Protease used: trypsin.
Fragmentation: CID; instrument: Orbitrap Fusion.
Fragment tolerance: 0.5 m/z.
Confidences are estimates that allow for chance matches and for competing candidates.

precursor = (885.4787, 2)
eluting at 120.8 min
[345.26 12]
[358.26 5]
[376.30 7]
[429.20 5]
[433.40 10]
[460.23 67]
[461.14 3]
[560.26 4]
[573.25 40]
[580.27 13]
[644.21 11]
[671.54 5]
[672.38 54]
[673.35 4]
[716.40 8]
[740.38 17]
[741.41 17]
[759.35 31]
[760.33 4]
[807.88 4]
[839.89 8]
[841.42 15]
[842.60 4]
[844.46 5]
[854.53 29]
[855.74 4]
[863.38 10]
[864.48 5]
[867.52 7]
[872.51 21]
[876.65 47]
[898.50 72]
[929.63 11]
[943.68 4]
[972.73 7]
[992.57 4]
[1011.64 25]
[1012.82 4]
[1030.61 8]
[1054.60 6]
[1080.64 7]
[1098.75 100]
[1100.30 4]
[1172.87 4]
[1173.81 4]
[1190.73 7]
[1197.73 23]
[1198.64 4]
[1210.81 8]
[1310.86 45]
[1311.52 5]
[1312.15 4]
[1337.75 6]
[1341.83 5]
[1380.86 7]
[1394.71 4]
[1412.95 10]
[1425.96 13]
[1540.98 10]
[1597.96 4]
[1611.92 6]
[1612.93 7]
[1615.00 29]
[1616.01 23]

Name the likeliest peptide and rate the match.
#1 (+229.16)-DDLVSIGTC(+57.02)FGK(+229.16) (99%)

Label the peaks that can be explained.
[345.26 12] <b1>
[358.26 5] <y1-H2O>
[376.30 7] <y1>
[429.20 5] <unassigned>
[433.40 10] <y2>
[460.23 67] <b2>
[461.14 3] <b2+i>
[560.26 4] <unassigned>
[573.25 40] <b3>
[580.27 13] <y3>
[644.21 11] <unassigned>
[671.54 5] <unassigned>
[672.38 54] <b4>
[673.35 4] <b4+i>
[716.40 8] <unassigned>
[740.38 17] <y4>
[741.41 17] <b5-H2O>
[759.35 31] <b5>
[760.33 4] <b5+i>
[807.88 4] <unassigned>
[839.89 8] <unassigned>
[841.42 15] <y5>
[842.60 4] <y5+i>
[844.46 5] <a6>
[854.53 29] <b6-H2O>
[855.74 4] <unassigned>
[863.38 10] <unassigned>
[864.48 5] <unassigned>
[867.52 7] <unassigned>
[872.51 21] <b6>
[876.65 47] <p-H2O²⁺>
[898.50 72] <y6>
[929.63 11] <b7>
[943.68 4] <unassigned>
[972.73 7] <unassigned>
[992.57 4] <unassigned>
[1011.64 25] <y7>
[1012.82 4] <y7+i>
[1030.61 8] <b8>
[1054.60 6] <unassigned>
[1080.64 7] <y8-H2O>
[1098.75 100] <y8>
[1100.30 4] <unassigned>
[1172.87 4] <unassigned>
[1173.81 4] <unassigned>
[1190.73 7] <b9>
[1197.73 23] <y9>
[1198.64 4] <y9+i>
[1210.81 8] <unassigned>
[1310.86 45] <y10>
[1311.52 5] <unassigned>
[1312.15 4] <unassigned>
[1337.75 6] <b10>
[1341.83 5] <unassigned>
[1380.86 7] <unassigned>
[1394.71 4] <b11>
[1412.95 10] <unassigned>
[1425.96 13] <y11>
[1540.98 10] <unassigned>
[1597.96 4] <unassigned>
[1611.92 6] <unassigned>
[1612.93 7] <unassigned>
[1615.00 29] <unassigned>
[1616.01 23] <unassigned>

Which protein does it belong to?
60S ribosome subunit biogenesis protein NIP7 homolog (PAPYR_4302, A0ABQ8UL82), residues 61 to 72.

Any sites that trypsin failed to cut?
It has none.

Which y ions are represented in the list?
y1, y2, y3, y4, y5, y6, y7, y8, y9, y10 and y11.

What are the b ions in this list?
b1, b2, b3, b4, b5, b6, b7, b8, b9, b10 and b11.